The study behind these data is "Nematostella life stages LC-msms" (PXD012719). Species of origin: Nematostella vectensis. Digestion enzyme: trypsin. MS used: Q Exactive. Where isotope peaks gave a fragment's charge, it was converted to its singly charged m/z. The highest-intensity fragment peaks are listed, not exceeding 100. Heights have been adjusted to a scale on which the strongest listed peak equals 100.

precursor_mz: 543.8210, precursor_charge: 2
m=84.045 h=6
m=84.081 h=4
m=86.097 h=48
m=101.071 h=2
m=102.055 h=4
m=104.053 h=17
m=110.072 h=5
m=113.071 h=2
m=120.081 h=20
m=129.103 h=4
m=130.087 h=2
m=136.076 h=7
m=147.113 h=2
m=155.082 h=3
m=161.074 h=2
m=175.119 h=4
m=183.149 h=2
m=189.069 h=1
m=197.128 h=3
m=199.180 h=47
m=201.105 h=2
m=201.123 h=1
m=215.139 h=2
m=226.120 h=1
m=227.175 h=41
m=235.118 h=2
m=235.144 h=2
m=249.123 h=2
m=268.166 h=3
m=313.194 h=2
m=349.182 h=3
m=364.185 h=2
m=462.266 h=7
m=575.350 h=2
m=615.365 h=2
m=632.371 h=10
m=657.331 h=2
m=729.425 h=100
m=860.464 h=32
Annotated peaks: immonium L/I at 86.097; immonium M at 104.053; PG internal at 155.082; y1 at 175.119; a2 at 199.180; IS internal at 201.123; b2 at 227.175; PGL internal at 268.166; y3 at 349.182; y4 at 462.266; y5 at 575.350; y6 at 632.371; y7 at 729.425; y8 at 860.464
First choice: LIMPGLISSR - 0.99
Molecular formula: C48H87N13O13S
Theoretical neutral mass: 1085.6267 Da
Explained intensity: 79%
Cleavages seen: 7 of 9
Protein: Methanethiol oxidase (NEMVEDRAFT_v1g105540, A7S5L3)
Taxon: Nematostella vectensis
Neutral mass: 1085.627 Da